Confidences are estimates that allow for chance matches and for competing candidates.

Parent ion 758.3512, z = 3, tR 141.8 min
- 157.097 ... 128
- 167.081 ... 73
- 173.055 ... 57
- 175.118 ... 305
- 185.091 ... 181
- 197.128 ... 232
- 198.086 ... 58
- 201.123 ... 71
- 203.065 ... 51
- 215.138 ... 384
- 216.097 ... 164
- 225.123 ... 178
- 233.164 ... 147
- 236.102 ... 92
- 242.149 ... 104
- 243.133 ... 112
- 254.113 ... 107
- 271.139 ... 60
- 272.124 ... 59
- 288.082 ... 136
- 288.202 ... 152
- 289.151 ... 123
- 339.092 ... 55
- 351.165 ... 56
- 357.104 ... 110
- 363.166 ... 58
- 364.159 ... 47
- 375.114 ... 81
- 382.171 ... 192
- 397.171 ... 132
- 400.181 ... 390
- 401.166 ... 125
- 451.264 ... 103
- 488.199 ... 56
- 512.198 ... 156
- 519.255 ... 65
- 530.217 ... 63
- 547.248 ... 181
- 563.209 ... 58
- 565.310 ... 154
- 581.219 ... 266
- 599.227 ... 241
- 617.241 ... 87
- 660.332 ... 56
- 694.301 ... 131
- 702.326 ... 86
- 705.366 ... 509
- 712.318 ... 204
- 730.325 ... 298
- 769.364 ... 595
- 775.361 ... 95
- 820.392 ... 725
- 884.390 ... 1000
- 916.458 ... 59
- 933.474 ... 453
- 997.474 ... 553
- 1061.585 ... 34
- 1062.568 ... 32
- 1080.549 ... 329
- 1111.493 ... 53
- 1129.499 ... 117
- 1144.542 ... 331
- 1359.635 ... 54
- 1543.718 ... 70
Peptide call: ELGDDSLPSSQFLDGM(ox)NYLR
ID confidence: confident, 99%
Not ruled out: none found
Molecular formula: C97H149N25O36S; Calculated monoisotopic mass: 2272.0318 Da; Mass error: -0.0 ppm; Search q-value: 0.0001; Residues the ladder does not order: E1-L2, G3-S6, P8-S9, S10-Q11, G15-M16
Ions assigned:
int. PS-CO	157.097
int. PS-H2O	167.081
int. GD	173.055
y1	175.118
int. PS	185.091
int. SQ-H2O	198.086
int. SL	201.123
int. DS	203.065
a2	215.138
int. SQ	216.097
b2-H2O	225.123
b2	243.133
int. PSS-H2O	254.113
int. PSS	272.124
int. GDD	288.082
y2	288.202
int. SQF	363.166
int. GDDS	375.114
b4-H2O	397.171
int. PSSQ	400.181
int. LGDD	401.166
y3	451.264
b5-H2O	512.198
int. PSSQF	547.248
y4	565.310
b6-H2O	599.227
b6	617.241
int. PSSQFL	660.332
a7	702.326
y6-CH4SO	705.366
b7-H2O	712.318
b7	730.325
y6	769.364
y14-NH3 2+	820.392
y7	884.390
y8-CH4SO	933.474
y8	997.474
y9-CH4SO	1080.549
b11-H2O	1111.493
b11	1129.499
y9	1144.542
y11	1359.635
y13	1543.718

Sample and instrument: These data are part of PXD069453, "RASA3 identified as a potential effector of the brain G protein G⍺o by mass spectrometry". The sample was prepared from Mus musculus. Recorded for this sample: material: whole brain lysate immunoprecipitate; treatment: control IgG IP; extract: gel plug in-gel tryptic digest. The proteins underwent trypsin digestion. Instrument: Q Exactive Plus (fragmentation by HCD).